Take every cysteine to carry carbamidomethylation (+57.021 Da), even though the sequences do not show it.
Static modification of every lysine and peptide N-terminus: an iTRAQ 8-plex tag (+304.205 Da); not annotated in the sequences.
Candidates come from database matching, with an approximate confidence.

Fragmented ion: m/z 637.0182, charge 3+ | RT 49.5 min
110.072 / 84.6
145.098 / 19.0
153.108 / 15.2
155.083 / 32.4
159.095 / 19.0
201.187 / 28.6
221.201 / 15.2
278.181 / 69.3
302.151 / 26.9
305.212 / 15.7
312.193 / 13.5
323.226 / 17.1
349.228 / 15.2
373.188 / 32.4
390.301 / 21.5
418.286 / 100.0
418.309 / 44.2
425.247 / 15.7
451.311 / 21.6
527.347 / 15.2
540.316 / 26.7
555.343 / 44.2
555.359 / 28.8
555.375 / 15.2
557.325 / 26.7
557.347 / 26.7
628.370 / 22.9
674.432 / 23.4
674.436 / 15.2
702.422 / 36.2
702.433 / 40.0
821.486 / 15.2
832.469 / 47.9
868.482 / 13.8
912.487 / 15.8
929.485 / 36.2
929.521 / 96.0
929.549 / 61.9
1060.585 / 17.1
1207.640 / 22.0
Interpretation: LHFFMPGFAPLTAR [0.99]
Theoretical neutral mass: 1908.0387 Da; Precursor error: -3.1 ppm; Share of listed intensity explained: 52%; Backbone bonds with an ion: 7 of 13; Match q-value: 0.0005; From protein: Tubulin beta chain (TUBB6, A0ABI7W9I9); Residues: 263-276; Measured neutral mass: 1908.033 Da; Stretches of unproven order: L1-H2, G7-F8, P10-R14
Peak assignments:
| m/z | ion |
|---|---|
| 557.35 | y5 |
| 628.37 | y6 |
| 832.47 | y8 |
| 929.52 | y9 |
| 1207.64 | y11 |
| 555.36 | b2 |
| 278.18 | b2^2+ |
| 702.42 | b3 |
| 425.25 | b4^2+ |
| 540.32 | y5-NH3 |
| 912.49 | y9-NH3 |
| 390.30 | a1 |
| 674.43 | a3 |
| 155.08 | internal PG |
| 302.15 | internal PGF |
| 312.19 | internal PLT |
| 373.19 | internal PGFA |
| 110.07 | imm(H) |
| 305.21 | intact tag |

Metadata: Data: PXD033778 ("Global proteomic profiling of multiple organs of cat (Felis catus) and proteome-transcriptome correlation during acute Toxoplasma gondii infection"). Species of origin: Felis catus. Conditions of this sample: time: 7 days post-infection. The proteins were cleaved with trypsin. Measured on TripleTOF 5600.